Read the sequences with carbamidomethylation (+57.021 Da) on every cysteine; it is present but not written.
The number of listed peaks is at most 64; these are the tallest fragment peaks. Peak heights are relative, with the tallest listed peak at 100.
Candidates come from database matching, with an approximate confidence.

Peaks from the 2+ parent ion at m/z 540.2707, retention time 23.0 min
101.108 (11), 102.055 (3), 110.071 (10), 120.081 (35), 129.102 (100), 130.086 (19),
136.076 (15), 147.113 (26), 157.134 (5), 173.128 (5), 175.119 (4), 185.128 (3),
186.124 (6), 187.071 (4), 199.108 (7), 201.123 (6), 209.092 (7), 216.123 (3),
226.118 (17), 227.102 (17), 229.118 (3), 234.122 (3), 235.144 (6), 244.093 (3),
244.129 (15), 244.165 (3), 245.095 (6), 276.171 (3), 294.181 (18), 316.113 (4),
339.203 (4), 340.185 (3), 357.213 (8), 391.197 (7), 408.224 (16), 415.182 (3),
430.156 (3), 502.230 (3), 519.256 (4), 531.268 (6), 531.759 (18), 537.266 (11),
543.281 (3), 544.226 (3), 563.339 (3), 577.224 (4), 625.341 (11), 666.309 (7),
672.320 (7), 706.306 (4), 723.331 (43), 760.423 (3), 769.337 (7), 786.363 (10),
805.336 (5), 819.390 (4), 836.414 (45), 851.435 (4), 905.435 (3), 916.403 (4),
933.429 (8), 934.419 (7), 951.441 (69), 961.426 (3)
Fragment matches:
147.113	y1+
294.181	y2+
408.224	y3+
537.266	y4+
666.309	y5+
723.331	y6+
836.414	y7+
951.441	y8+
244.129	b2+
357.213	b3+
543.281	b5+
672.320	b6+
786.363	b7+
933.429	b8+
129.102	y1-H2O+
130.086	y1-NH3+
276.171	y2-H2O+
391.197	y3-NH3+
519.256	y4-H2O+
706.306	y6-NH3+
819.390	y7-NH3+
934.419	y8-NH3+
226.118	b2-H2O+
227.102	b2-NH3+
339.203	b3-H2O+
340.185	b3-NH3+
199.108	b4-NH3++
769.337	b7-NH3+
916.403	b8-NH3+
101.108	a1+
905.435	a8+
531.268	p-H2O++
531.759	p-NH3++
187.071	int(GE)
201.123	int(DL-CO)
229.118	int(DL)
244.093	int(EN)
316.113	int(GEE)
415.182	int(DLGE)
430.156	int(GEEN)
102.055	imm E
120.081	imm F
Leading candidate: KDLGEENFK
Conf.: firm, 99%
Mods: none
Bonds covered: 8 of 8
Protein match: Albumin (ALB, P02768)
Residues: 36-44
Organism: Homo sapiens
Precursor neutral mass: 1078.527 Da
Order not fixed by the main ion series: none

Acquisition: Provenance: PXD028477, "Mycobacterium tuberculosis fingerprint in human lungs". Species in the dataset: Homo sapiens and Mycobacterium tuberculosis H37Rv. Experimental condition: material: exhaled breath condensate; extract: total protein, trypsin digest. Proteolysis was carried out with trypsin. For these measurements the instrument was Q Exactive HF-X.